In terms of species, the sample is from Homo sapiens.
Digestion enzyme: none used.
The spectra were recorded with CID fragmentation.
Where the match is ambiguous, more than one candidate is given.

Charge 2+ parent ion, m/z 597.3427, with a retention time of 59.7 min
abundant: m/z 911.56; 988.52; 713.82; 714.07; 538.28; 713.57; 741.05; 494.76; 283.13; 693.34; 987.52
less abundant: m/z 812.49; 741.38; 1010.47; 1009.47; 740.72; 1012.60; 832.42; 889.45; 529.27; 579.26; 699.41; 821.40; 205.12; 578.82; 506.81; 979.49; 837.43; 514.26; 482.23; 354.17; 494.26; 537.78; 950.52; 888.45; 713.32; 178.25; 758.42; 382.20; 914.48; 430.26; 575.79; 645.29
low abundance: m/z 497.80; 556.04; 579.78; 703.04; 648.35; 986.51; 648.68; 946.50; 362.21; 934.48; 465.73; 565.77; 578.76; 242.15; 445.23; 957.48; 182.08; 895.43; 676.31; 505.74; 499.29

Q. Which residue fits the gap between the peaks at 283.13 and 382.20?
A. Between the peaks lies a gap of 99.07, matching valine (V), for which the residue mass is 99.07.

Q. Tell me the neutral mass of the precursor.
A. Multiplying (m/z − 1.00728) by 2 gives a neutral mass of 1192.671 Da.

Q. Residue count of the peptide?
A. A total of 10 residues.

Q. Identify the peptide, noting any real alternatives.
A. KELQSLLVTY
Estimated probability: 99%

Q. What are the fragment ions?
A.
182.08 → y1
283.13 → y2
382.20 → y3
497.80 → b9-H2O 2+
499.29 → b4
506.81 → b9 2+
699.41 → b6
812.49 → b7
911.56 → b8
1012.60 → b9

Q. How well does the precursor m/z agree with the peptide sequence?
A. Computed m/z 597.3424, giving +0.4 ppm error.

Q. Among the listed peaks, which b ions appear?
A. b4, b6, b7, b8 and b9.

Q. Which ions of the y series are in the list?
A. y1, y2 and y3.

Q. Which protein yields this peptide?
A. Rho guanine nucleotide exchange factor 6 (ARHGEF6, Q15052), residues 258 to 267.